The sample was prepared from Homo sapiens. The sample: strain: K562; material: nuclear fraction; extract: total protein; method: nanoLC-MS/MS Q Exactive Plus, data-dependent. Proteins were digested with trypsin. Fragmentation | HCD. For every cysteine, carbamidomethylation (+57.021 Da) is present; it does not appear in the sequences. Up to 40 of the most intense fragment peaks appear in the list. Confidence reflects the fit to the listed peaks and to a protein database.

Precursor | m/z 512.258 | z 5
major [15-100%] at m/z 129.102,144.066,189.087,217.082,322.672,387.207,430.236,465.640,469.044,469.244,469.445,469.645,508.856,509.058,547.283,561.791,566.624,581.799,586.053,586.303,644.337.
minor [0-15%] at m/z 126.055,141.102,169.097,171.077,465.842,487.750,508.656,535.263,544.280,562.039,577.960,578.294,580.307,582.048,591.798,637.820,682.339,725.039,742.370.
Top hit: DTPAKNAQKSNQN[Deamidated]GKDSKPSSTPR
Chance of being right: 95%
Other candidates: none found
Elemental formula: C103H173N35O41 | Monoisotopic mass: 2556.2528 Da | Share of listed intensity explained: 53% | Protein: Nucleophosmin (NPM1, P06748) | Species: Homo sapiens | Observed mass: 2556.254 Da
Matched peaks: 547.283: y5 | 644.337: y6 | 322.672: y6^2+ | 430.236: y8^2+ | 487.750: y9^2+ | 580.307: y11^2+ | 387.207: y11^3+ | 637.820: y12^2+ | 535.263: y15^3+ | 577.960: y16^3+ | 682.339: y19^3+ | 725.039: y20^3+ | 469.044: y22^5+ | 217.082: b2 | 578.294: b11^2+ | 469.244: b9-NH3^2+ | 189.087: a2 | 508.656: p-H2O^5+ | 508.856: p-NH3^5+ | 141.102: internal PA-CO | 169.097: internal PA | 509.058: p-NH3^5+ isotope